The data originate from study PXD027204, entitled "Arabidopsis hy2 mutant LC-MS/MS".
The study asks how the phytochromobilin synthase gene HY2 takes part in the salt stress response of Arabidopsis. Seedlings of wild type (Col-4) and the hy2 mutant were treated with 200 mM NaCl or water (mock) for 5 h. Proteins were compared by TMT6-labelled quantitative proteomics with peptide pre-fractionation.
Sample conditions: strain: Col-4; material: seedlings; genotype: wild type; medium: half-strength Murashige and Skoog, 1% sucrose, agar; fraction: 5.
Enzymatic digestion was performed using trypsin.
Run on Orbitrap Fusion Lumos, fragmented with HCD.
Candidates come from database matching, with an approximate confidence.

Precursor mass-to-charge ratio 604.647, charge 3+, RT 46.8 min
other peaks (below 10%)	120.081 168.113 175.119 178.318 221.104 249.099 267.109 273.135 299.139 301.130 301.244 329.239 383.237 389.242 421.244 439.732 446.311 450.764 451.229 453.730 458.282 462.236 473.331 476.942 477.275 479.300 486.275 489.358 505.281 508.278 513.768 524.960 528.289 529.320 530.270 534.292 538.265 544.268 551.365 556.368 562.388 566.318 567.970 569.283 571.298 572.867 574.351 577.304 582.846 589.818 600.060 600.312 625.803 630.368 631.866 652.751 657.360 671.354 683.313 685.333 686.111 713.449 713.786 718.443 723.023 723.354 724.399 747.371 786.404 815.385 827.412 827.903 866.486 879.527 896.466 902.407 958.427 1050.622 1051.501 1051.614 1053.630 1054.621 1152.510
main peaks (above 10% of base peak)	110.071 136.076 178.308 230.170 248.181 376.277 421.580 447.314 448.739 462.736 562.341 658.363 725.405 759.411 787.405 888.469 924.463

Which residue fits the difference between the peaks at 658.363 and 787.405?
The separation is 129.042, consistent with glutamate (E) at residue mass 129.043.

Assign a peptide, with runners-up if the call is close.
[TMT6plex]-VEAEEHYYN[Deamidated]AK[TMT6plex] (confidence 99%)

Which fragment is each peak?
b5 at 787.41; immonium H at 110.07; y4 at 725.41; b6^2 at 462.74; y2 at 447.31; y3 at 562.34; y5 at 888.47; b4 at 658.36; cleaved tag at 230.17; y1 at 376.28; immonium Y at 136.08; a5 at 759.41; b6 at 924.46; b2 at 458.28; b7^2 at 544.27; b9^2 at 683.31; b1 at 329.24; b3 at 529.32; a6 at 896.47; a4 at 630.37; int EH at 267.11; int HY at 301.13; int HY-28 at 273.14; a1 at 301.24; b6-18^2 at 453.73; b8^2 at 625.80; int EH-18 at 249.10

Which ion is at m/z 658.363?
The peak at m/z 658.363 is the ion b4, which here means the first 4 residues (VEAE), charge 1+.